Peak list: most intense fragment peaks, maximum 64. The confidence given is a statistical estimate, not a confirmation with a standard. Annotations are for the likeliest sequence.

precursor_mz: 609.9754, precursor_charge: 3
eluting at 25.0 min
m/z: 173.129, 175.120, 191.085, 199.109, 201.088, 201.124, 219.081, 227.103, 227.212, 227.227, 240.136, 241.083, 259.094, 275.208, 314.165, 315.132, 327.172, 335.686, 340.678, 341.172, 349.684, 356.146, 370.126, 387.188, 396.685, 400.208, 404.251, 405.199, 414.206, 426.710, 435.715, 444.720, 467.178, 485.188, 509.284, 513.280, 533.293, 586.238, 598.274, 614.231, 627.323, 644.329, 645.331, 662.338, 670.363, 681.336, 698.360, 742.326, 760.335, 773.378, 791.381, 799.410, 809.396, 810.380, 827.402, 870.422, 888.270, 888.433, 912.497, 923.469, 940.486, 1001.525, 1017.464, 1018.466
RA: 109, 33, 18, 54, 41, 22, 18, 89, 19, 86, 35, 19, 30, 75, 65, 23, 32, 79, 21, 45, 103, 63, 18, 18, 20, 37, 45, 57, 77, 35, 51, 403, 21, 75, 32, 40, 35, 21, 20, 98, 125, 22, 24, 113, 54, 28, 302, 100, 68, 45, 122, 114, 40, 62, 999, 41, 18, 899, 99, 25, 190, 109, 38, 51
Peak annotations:
275.208,y2
404.251,y3
533.293,y4
662.338,y5
791.381,y6
888.433,y7
444.720,y7^2
1001.525,y8
513.280,b4
627.323,b5
314.165,b5^2
698.360,b6
349.684,b6^2
827.402,b7
414.206,b7^2
940.486,b8
644.329,y5-H2O
387.188,y6-H2O^2
870.422,y7-H2O
435.715,y7-H2O^2
681.336,b6-NH3
340.678,b6-H2O^2
341.172,b6-NH3^2
809.396,b7-H2O
810.380,b7-NH3
405.199,b7-H2O^2
670.363,a6
799.410,a7
912.497,a8
199.109,internal-PE-CO
201.088,internal-AE
227.103,internal-PE
241.083,internal-EE-H2O
259.094,internal-EE
315.132,internal-ENA
356.146,internal-PEE
485.188,internal-PEEE
614.231,internal-PEEEE
742.326,internal-PEEEEK
Top candidate: QRVENAELPEEEEKK, firm
Modified residues: none | Elemental formula: C76H126N22O30 | Calculated monoisotopic mass: 1826.9010 Da | Mass error: +1.8 ppm | Backbone bonds with an ion: 10 of 14 | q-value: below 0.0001 | Protein: 26S proteasome non-ATPase regulatory subunit 1 (psmd1, F1QK93) | Protein positions: 111-125 | Taxon: Danio rerio | Observed mass: 1826.904 Da | Order not shown by the fragments: Q1-E4

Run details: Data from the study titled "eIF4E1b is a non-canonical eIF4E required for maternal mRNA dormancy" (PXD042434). The biological source of the sample is Danio rerio. Peptides were generated by digestion with trypsin. The fragmentation method was HCD.